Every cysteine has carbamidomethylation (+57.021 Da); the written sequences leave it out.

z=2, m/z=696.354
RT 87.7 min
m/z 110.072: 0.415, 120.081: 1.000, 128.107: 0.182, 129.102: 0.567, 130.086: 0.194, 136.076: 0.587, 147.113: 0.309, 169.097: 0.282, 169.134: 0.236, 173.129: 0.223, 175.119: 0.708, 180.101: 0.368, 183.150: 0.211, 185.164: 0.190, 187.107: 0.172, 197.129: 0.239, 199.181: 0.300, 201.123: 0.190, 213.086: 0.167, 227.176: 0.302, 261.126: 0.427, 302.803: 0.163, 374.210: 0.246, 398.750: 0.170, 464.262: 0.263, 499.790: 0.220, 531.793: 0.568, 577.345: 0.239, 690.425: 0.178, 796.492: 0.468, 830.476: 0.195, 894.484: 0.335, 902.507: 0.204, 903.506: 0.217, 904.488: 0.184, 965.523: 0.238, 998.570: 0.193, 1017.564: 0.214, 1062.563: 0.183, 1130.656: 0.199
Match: VDDPAGM[+15.9949]LLAAFR
Assignment confidence: 99%
Modifications: oxidation on M7 | Molecular formula: C61H98N16O19S | Calculated monoisotopic mass: 1390.6915 Da | Backbone bonds with an ion: 7 of 12 | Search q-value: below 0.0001 | Taxon: Mus musculus | Residues the ladder does not order: V1-D3, G6-M7, A10-F12
Fragment assignments: 175.12 [y1]; 464.26 [y4]; 577.35 [y5]; 690.43 [y6]; 894.48 [y8]; 965.52 [y9]; 531.79 [y10 2+]; 499.79 [y10-CH4SO 2+]; 187.11 [a2]; 374.21 [internal M[+15.9949]LL]; 120.08 [immonium F]

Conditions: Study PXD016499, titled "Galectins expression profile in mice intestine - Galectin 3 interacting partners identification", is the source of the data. Organism(s): Mus musculus. The sample: strain: C57BL/6; material: jejunum enterocytes. Proteins were cut into peptides with trypsin. The fragments were produced by HCD.